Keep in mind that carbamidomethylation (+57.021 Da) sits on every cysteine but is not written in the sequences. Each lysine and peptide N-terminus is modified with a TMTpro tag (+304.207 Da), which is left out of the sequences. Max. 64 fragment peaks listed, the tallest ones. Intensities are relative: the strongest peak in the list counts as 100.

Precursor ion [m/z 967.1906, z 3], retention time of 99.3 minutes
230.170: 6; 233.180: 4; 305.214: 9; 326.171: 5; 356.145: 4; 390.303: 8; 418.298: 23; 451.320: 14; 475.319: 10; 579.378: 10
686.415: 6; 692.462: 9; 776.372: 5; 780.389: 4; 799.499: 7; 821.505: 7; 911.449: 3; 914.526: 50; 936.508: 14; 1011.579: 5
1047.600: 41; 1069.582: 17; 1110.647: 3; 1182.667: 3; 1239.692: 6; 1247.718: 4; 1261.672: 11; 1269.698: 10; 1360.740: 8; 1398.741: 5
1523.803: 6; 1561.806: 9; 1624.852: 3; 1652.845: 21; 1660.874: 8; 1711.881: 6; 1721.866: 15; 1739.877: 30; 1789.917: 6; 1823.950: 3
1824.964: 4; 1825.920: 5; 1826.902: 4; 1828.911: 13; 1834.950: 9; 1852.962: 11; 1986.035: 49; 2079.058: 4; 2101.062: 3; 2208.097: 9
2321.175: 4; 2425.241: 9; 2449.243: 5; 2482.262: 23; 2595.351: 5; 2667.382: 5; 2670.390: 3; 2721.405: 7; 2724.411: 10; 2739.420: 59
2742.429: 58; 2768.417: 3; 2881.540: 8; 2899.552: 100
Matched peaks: cleaved tag 305.214; int. LDP 326.171; int. PEE 356.145; a1 390.303; b1 418.298; y1 451.320; b2 475.319; y2 579.378; b5 686.415; y3 692.462; b6 799.499; y4 821.505; b7 914.526; b8 1011.579; y6 1047.600; b9 1110.647; b10 1239.692; y8 1247.718; y9 1398.741; y10 1561.806; a13 1624.852; b13 1652.845; y11 1660.874; a14 1711.881; b14-H2O 1721.866; b14 1739.877; y12 1789.917; a15 1824.964; b15-H2O 1834.950; b15 1852.962; y14 1986.035; b17 2079.058; y15 2101.062; b18 2208.097; b19 2321.175; y19 2425.241; b20 2449.243; y20 2482.262; parent 2899.552
Plausible peptides: {"LGPGGLDPVEVYESLPEELQK plus a sodium ion in place of a proton (+21.982 Da), site not determined": 0.90}

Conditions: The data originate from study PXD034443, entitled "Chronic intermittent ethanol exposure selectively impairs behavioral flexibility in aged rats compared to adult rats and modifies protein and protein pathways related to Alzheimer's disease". The sample analysed here came from Rattus norvegicus. Sample conditions: material: hippocampus; time: aged (70 weeks old at start); tmt mix: ethanol gavage and water gavage rats; fraction: 21. Digestion: trypsin. Run on Q Exactive HF.